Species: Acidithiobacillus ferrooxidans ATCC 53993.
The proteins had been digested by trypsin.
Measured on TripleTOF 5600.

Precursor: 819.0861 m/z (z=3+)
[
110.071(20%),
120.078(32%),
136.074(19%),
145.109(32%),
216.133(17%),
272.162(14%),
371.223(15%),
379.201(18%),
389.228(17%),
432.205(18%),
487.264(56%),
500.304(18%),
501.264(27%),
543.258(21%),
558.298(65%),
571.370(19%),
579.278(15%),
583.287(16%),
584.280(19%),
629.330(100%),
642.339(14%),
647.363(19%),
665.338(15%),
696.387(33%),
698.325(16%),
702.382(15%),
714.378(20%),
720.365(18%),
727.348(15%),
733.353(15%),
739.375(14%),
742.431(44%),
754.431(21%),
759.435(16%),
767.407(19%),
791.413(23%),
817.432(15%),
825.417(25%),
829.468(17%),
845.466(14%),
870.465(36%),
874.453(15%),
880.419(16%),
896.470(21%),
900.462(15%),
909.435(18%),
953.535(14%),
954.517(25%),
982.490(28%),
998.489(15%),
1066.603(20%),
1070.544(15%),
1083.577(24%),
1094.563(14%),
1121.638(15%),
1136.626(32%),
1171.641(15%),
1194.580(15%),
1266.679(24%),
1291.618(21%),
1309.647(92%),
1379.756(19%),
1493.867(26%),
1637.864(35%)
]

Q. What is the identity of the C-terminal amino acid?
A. It is arginine (R).

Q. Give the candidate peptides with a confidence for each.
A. [+144.1021]-LNDAALQFEPETSQALGFGFR - 99%

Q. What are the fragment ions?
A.
immonium F 120.078
intact tag 145.109
b3 487.264
b4 558.298
y5 583.287
b5 629.330
y6 696.387
y20 3+ 733.353
b6 742.431
y7 767.407
b7 870.465
y10 1083.577
y11-H2O 1194.580
y12-H2O 1291.618
y12 1309.647